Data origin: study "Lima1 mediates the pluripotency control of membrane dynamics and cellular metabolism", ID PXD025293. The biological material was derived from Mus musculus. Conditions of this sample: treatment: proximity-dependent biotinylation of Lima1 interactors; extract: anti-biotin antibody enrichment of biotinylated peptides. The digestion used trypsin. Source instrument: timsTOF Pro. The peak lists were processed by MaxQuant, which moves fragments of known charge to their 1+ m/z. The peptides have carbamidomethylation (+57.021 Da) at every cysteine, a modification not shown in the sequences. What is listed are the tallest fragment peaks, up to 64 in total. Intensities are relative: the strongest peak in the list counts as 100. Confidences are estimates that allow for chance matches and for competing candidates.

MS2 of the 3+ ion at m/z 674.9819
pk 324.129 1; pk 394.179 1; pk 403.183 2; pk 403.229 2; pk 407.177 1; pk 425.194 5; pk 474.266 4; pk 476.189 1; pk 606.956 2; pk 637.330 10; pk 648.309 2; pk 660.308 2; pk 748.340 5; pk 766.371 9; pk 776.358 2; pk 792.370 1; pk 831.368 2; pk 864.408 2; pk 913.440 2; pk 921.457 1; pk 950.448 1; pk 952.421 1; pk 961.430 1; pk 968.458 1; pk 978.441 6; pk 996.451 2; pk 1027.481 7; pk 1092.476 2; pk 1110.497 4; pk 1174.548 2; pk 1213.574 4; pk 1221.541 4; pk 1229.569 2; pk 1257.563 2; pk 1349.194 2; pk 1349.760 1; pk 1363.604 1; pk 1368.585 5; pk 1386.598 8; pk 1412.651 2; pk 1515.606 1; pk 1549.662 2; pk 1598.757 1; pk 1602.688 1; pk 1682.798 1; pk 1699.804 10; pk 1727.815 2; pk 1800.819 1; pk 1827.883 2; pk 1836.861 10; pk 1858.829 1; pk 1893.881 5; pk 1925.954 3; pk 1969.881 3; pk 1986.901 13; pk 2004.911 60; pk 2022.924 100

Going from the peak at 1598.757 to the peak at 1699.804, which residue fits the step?
Observed 101.047, residue mass 101.048, matched to threonine (T).

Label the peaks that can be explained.
403.229 is y3, 474.266 is y4, 637.330 is y5, 766.371 is y6, 913.440 is y7, 1027.481 is y8, 1174.548 is y9, 1412.651 is y11, 1598.757 is y13, 1699.804 is y14, 1836.861 is y15, 1893.881 is y16, 324.129 is b3, 748.340 is b7, 425.194 is b8(2+), 996.451 is b9, 1110.497 is b10, 1257.563 is b11, 1386.598 is b12, 1549.662 is b13, 831.368 is b8-H2O, 978.441 is b9-H2O, 1092.476 is b10-H2O, 1368.585 is b12-H2O, 1602.688 is b14-H2O, 968.458 is a9, 1229.569 is a11, 2022.924 is parent

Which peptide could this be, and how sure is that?
EGHTSVHTFNFEYAVER
Match probability: 0.99

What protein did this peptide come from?
Mitochondrial inner membrane m-AAA protease component paraplegin (Spg7, Q3ULF4), residues 535 to 551.